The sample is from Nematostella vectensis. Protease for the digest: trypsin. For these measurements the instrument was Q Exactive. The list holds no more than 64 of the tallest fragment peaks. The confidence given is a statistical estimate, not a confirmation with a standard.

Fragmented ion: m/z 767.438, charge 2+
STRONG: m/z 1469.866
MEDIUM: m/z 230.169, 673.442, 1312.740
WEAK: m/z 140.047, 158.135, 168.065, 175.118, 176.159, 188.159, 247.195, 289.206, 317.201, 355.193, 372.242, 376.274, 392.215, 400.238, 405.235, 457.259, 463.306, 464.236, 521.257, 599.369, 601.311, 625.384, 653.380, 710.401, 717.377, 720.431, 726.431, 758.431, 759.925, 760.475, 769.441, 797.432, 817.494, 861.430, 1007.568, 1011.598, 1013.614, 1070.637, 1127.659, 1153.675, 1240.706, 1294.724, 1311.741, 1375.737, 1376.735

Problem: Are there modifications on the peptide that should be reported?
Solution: Yes. Modification entry: a TMT 6/10/11-plex tag on the N-terminus, oxidation on M2 and a TMT 6/10/11-plex tag on K11.

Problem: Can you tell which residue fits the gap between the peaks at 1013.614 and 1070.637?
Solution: Observed difference: 57.023. Matching residue: glycine (G). Residue mass: 57.021.

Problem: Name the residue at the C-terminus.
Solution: K (lysine).

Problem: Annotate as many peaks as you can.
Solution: 230.169 (whole tag) | 289.206 (a_1) | 317.201 (b_1) | 376.274 (y_1) | 400.238 (b_2-CH4SO) | 457.259 (b_3-CH4SO) | 463.306 (y_2) | 464.236 (b_2) | 521.257 (b_3) | 653.380 (b_5-CH4SO) | 673.442 (y_4) | 710.401 (b_6-CH4SO) | 717.377 (b_5) | 758.431 (precursor-H2O++) | 760.475 (y_5) | 797.432 (b_7-CH4SO) | 817.494 (y_6) | 861.430 (b_7) | 1007.568 (b_9-CH4SO) | 1013.614 (y_8) | 1070.637 (y_9) | 1153.675 (y_10-CH4SO)

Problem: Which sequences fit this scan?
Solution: [TMT6plex]-SM[Oxidation]GPVGSPISK[TMT6plex] - high, 99%

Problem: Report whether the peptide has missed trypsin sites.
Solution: Zero missed sites.

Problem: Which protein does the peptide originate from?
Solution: phosphoenolpyruvate carboxykinase (GTP) (NEMVEDRAFT_v1g166171, A7S417), residues 142 to 152 (shared; other genes: 2).